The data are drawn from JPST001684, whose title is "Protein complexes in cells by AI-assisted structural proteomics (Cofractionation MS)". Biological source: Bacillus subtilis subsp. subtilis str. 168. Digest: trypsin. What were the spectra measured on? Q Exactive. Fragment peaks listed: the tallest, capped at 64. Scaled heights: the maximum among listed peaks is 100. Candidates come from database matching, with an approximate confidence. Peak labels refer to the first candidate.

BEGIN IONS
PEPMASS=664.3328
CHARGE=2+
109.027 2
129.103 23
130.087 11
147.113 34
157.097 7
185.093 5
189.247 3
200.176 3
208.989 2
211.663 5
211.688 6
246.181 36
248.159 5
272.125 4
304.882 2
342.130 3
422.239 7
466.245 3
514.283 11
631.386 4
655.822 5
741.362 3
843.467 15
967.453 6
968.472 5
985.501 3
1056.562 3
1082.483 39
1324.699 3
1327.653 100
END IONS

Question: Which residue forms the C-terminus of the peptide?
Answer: K = lysine.

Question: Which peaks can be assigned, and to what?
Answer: y1 (147.113); y2 (246.181); y8 (985.501); b3 (272.125); b7 (741.362); b9 (967.453); b10 (1082.483); y1-H2O (129.103); y1-NH3 (130.087); y8-NH3 (968.472); p-NH3^2 (655.822); p (1327.653); internal GV (157.097); internal PED (342.130)

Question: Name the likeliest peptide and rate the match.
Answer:
#1 DGVANRQPEDVK [0.99]

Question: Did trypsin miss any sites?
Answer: 1, namely after R6.